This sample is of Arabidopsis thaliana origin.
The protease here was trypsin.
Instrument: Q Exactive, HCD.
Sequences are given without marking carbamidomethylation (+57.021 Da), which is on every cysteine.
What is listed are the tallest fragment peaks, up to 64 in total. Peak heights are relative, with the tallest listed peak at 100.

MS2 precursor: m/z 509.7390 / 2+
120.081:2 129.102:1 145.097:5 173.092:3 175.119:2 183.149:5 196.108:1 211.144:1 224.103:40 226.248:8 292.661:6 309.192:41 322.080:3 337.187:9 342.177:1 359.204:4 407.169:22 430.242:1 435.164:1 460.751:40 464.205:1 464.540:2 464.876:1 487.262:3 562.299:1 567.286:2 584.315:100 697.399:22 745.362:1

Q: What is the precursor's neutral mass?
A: With 1.00728 as the proton mass, (m/z − 1.00728) × 2 = 1017.463 Da.

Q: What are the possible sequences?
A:
1. S(ph)GPIPGAPSR: 0.99

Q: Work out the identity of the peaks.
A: y1 175.119 | internal PI-CO 183.149 | internal PI 211.144 | b3-H3PO4 224.103 | y6^2 292.661 | b3 322.080 | b4-H3PO4 337.187 | y3-NH3 342.177 | y3 359.204 | a4 407.169 | y4 430.242 | b4 435.164 | p-H3PO4^2 460.751 | y5 487.262 | b7-H3PO4 562.299 | y6-NH3 567.286 | y6 584.315 | y7 697.399

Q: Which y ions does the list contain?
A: y1, y3, y4, y5, y6 and y7.

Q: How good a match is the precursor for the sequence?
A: Compared with the calculated m/z (509.7395), the error amounts to -1.0 ppm.

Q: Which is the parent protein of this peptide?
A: Uncharacterized membrane protein At1g16860 (At1g16860, Q9FZ45), residues 64 to 73 (other genes whose proteins hold it: 1).